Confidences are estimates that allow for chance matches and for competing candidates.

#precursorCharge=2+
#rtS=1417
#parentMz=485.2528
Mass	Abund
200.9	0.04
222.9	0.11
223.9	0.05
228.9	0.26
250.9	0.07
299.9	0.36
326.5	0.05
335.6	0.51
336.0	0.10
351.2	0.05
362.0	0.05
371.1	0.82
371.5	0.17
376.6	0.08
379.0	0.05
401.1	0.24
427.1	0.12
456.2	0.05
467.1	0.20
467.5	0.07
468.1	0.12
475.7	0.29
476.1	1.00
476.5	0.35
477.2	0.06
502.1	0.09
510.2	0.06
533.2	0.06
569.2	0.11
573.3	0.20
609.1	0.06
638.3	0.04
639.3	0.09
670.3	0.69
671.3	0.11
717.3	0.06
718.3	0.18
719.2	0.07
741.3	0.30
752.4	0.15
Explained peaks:
m/z 401.1: y3
m/z 502.1: y4
m/z 573.3: y5
m/z 670.3: y6
m/z 335.6: y6++
m/z 741.3: y7
m/z 371.1: y7++
m/z 228.9: b2
m/z 299.9: b3
m/z 569.2: b6
m/z 326.5: y6-H2O++
m/z 379.0: b4-H2O
m/z 638.3: a7
m/z 476.1: precursor-H2O++
m/z 671.3: y6 13C
Matches: {"LDAPATPER": 0.99}
Molecular formula: C41H68N12O15 | Calculated monoisotopic mass: 968.4927 Da | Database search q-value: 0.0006 | Neutral mass: 968.491 Da

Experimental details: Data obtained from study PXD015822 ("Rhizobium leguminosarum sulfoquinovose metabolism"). Organism(s): Rhizobium cf. leguminosarum. Conditions of this sample: material: whole cell lysate; treatment: sulfoquinovose. The protease here was trypsin. MS2 spectra: CID, acquired on LTQ Orbitrap Elite. Fragments were measured at unit resolution, so match them within 0.5 m/z.